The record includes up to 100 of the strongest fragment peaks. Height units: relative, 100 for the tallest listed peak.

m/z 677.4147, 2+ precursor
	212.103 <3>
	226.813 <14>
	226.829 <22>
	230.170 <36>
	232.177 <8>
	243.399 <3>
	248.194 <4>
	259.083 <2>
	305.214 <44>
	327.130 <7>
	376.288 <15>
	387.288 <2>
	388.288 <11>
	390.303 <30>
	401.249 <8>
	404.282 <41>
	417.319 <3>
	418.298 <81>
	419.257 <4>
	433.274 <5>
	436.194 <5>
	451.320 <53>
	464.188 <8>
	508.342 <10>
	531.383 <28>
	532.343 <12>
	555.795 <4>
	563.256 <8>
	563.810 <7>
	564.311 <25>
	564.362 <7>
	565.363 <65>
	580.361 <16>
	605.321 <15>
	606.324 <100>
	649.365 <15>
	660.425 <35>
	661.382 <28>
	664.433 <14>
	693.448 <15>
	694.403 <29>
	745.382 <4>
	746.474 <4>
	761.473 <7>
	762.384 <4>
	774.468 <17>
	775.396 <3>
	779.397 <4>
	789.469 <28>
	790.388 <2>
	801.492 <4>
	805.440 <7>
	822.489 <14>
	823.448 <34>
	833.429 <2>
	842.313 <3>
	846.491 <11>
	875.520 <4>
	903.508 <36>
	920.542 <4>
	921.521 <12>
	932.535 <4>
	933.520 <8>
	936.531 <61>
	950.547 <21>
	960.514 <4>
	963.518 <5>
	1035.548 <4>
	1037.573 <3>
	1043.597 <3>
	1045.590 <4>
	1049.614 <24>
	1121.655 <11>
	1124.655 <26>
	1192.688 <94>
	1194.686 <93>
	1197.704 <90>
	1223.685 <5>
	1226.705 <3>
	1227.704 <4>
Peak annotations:
451.320	y1 +K[TMTpro]
508.342	y2 +G
565.363	y3 +G
694.403	y4 +E
823.448	y5 +E
936.531	y6 +I
418.298	b1 +[TMTpro]-I
531.383	b2 +I
660.425	b3 +E
789.469	b4 +E
846.491	b5 +G
903.508	b6 +G
805.440	y5-H2O
390.303	a1
761.473	a4
875.520	a6
305.214	tag ion
Peptide: [TMTpro]-IIEEGGK[TMTpro] [99%]
Modifications: a TMTpro tag on the N-terminus and a TMTpro tag on K7
Chemical formula: C48[13C]14H106N10[15N]4O18
Matched intensity: 37%
Backbone bonds with an ion: 6 of 6
Protein's organism: Bdellovibrio bacteriovorus
Measured neutral mass: 1352.815 Da
Order not shown by the fragments: none

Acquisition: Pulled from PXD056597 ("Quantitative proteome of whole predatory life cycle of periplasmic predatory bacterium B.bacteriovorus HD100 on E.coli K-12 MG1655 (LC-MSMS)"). The specimen is from Bdellovibrio bacteriovorus HD100. Experimental condition: strain: HD100 and K-12 MG1655; material: cell pellet; genotype: wild type; medium: Ca/HEPES buffer. The peptides come from proteins digested with trypsin. Spectrometer: Orbitrap Fusion Lumos.